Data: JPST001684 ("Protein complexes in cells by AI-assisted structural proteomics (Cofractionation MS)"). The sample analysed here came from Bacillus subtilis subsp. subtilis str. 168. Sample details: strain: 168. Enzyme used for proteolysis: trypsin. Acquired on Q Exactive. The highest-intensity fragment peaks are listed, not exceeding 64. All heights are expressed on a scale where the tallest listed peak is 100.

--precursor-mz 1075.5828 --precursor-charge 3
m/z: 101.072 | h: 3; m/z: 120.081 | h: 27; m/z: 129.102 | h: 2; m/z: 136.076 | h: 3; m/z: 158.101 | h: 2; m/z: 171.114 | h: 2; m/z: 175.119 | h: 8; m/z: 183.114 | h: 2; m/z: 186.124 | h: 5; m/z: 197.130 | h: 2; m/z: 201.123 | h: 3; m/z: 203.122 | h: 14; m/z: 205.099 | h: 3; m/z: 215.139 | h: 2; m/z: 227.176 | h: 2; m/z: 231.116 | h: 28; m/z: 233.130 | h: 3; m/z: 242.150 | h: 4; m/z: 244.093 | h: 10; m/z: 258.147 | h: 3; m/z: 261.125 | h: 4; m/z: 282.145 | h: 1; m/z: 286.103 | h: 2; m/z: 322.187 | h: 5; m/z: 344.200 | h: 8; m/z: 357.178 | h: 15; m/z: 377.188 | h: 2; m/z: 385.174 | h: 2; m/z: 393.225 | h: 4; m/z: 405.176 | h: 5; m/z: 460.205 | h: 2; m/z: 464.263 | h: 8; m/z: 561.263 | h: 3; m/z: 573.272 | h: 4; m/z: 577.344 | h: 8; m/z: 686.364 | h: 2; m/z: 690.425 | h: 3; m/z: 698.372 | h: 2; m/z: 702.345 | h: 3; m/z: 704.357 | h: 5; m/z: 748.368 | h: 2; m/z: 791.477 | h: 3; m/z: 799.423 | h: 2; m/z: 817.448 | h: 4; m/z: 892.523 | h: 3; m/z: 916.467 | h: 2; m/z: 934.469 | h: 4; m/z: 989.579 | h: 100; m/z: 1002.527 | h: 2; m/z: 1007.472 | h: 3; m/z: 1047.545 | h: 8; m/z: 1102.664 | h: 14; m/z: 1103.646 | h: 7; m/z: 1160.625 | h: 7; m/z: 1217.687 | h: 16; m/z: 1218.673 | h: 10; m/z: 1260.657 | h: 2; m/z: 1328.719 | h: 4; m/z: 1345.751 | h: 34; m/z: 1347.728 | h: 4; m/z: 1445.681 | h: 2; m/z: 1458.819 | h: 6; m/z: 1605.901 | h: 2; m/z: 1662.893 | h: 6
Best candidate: MVLPSGYSVLLSDTVGFIQDLPTTLIAAFR 99%
Modified residues: none
Formula: C149H238N34O43S
Error: +2.0 ppm
Intensity explained: 81%
Backbone bonds with an ion: 20 of 29
Protein match: GTPase HflX (hflX, P94478)
Residues: 242-271
Taxon: Bacillus subtilis
Observed mass: 3223.727 Da
Residues the ladder does not order: M1-V2, P4-Y7, S8-V9, S12-G16
Marked peaks:
* 989.579 = y9
* 1345.751 = y12
* 231.116 = b2
* 120.081 = immonium F
* 1217.687 = y11
* 357.178 = int. IQD
* 1102.664 = y10
* 203.122 = a2
* 244.093 = int. QD
* 577.344 = y5
* 1047.545 = b10
* 175.119 = y1
* 464.263 = y4
* 344.200 = b3
* 1160.625 = b11
* 1458.819 = y13
* 322.187 = y2
* 405.176 = int. PSGY
* 393.225 = y3
* 1328.719 = y12-NH3
* 934.469 = b9
* 242.150 = int. IQ
* 791.477 = y7
* 136.076 = immonium Y
* 892.523 = y8
* 201.123 = int. LS
* 690.425 = y6
* 101.072 = immonium Q
* 205.099 = int. GF
* 258.147 = int. TVG
* 215.139 = int. TL
* 748.368 = b7
* 183.114 = int. LS-H2O
* 1605.901 = y14
* 197.130 = int. TL-H2O
* 916.467 = b9-H2O
* 227.176 = int. LL